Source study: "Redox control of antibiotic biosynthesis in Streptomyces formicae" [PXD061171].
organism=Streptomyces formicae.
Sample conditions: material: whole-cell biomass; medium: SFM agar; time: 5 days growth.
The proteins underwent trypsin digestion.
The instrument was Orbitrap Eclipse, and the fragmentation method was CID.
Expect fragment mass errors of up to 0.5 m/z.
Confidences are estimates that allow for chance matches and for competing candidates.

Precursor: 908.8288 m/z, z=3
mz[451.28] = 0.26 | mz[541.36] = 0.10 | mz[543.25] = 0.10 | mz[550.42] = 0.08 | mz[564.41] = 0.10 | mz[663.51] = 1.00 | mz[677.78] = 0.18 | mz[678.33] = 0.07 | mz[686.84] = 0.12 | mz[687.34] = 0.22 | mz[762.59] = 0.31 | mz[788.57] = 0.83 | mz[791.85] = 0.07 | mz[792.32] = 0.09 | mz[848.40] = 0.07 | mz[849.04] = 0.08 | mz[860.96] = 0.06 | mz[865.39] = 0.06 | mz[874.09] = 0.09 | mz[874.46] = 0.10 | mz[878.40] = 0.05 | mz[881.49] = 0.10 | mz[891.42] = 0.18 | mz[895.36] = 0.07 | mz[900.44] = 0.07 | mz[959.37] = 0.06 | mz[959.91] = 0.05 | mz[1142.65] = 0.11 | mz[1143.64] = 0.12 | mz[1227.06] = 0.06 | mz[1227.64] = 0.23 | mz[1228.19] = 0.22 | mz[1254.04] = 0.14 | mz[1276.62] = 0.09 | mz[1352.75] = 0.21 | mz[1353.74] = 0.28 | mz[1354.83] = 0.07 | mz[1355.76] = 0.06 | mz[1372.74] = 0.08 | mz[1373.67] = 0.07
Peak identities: 1227.64 b20 2+; 687.34 b10 2+; 1352.75 y12; 1142.65 y10; 543.25 b8 2+; 881.49 b6-H2O; 792.32 b12 2+; 1372.74 b10; 1373.67 b10 iso1; 878.40 y15 2+
Possible sequences:
1. [TMTpro]-HASIVSADWTPLPDVLSM[Oxidation]VLPR, probability 60%
Observed mass: 2723.465 Da